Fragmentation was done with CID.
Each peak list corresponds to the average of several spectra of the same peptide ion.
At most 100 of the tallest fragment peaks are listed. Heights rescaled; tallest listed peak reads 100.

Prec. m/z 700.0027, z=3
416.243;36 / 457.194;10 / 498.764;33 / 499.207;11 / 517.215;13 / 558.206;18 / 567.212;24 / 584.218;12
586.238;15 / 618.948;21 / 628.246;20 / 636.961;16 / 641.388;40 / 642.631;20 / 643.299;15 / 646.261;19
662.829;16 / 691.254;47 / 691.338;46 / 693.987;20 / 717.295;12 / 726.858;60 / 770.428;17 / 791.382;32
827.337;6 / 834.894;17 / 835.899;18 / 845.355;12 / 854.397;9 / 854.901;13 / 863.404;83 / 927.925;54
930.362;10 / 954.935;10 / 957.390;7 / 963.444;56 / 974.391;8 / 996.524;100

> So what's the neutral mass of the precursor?
From (m/z − 1.00728) × 3 we get 2096.986 Da.

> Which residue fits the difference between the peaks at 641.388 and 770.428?
The match is glutamate (E): gap 129.040, residue mass 129.043.

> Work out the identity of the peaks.
416.243 -> y4, 641.388 -> y6, 770.428 -> y7, 996.524 -> y9, 498.764 -> y9++, 662.829 -> y12++, 691.338 -> y13++, 726.858 -> y14++, 791.382 -> y15++, 834.894 -> y16++, 863.404 -> y17++, 927.925 -> y18++, 618.948 -> y18+++, 963.444 -> y19++, 642.631 -> y19+++, 517.215 -> b6, 646.261 -> b7, 717.295 -> b8, 845.355 -> b10, 974.391 -> b11, 854.397 -> y17-H2O++, 954.935 -> y19-NH3++, 499.207 -> b6-H2O, 628.246 -> b7-H2O, 827.337 -> b10-H2O, 693.987 -> prec-H2O+++, 854.901 -> y17-H2O++ isotope

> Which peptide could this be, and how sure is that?
ATAEGSEAGAEQPEEPKPATK, 99%